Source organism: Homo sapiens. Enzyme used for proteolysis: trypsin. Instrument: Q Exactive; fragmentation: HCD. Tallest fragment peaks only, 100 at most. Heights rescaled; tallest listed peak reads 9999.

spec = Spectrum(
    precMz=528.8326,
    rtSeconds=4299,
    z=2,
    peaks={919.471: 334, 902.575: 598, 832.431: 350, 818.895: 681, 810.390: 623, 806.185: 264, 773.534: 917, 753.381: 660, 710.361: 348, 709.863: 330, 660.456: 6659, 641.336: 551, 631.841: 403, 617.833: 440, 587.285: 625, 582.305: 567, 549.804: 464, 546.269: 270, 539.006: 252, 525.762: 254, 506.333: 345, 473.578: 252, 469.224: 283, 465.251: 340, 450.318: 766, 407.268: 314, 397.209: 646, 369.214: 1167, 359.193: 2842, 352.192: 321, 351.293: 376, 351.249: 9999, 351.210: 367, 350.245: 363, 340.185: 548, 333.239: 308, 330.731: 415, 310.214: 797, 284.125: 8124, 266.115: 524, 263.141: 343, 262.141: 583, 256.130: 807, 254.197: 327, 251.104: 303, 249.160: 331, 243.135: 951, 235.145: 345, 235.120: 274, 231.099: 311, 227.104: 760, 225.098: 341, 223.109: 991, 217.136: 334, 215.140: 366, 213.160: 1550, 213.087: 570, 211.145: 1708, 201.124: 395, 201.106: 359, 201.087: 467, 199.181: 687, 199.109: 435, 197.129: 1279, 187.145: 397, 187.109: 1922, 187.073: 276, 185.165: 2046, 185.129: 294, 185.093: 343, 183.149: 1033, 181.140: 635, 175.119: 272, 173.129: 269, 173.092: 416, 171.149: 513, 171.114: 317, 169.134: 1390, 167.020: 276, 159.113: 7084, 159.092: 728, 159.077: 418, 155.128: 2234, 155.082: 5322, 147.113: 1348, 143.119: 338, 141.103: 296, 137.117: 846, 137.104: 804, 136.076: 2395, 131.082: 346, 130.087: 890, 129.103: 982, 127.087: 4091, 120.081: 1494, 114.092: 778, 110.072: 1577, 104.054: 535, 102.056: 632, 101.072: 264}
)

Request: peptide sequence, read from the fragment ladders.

Neutral precursor mass: 1055.651 Da, from m/z 528.8326 at charge 2+.

Series: y; read from: C-terminus; start: water plus a proton (19.018):
y1 155.128: +136.110 = K(+8.01)
y2 254.197: +99.069 = V
y3 351.249: +97.052 = P
y4 450.318: +99.069 = V
y6 660.456: +210.138 = a gap consistent with L/I + P
y7 773.534: +113.078 = L/I
y8 902.575: +129.041 = E
Interval from the last y ion to the full peptide (MH+): 154.08 = a gap consistent with G + P

For the b series, read from the N-terminus and start from a proton (1.007):
b2 155.082: +154.075 = a gap consistent with G + P
b3 284.125: +129.043 = E
b4 397.209: +113.084 = L/I

These steps get as far as <gap 154.075>EL<gap 210.138>VPVK(+8.01), leaving the gaps open. Read L as L or I.

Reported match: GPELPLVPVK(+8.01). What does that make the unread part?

GP weighs 154.074, for the gap of 154.075.
PL weighs 210.137, for the gap of 210.138.
Calculated mass 1055.647 Da; observed 1055.651 Da.

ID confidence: 0.99
Annotation: {"102.06": "immonium E", "127.09": "a2", "137.12": "y1-H2O", "155.08": "b2", "155.13": "y1", "169.13": "int. VP-CO", "183.15": "int. LP-CO", "185.17": "int. LV-CO", "197.13": "int. VP", "199.11": "int. PE-CO", "211.15": "int. LP", "213.16": "int. LV", "215.14": "int. EL-CO", "227.10": "int. PE", "243.14": "int. EL", "254.20": "y2", "256.13": "a3", "266.12": "b3-H2O", "284.13": "b3", "310.21": "int. PLV", "330.73": "y6²⁺", "333.24": "y3-H2O", "340.19": "int. PEL", "351.25": "y3", "369.21": "a4", "397.21": "b4", "407.27": "int. PLVP", "450.32": "y4", "506.33": "int. PLVPV", "660.46": "y6", "773.53": "y7", "902.58": "y8"}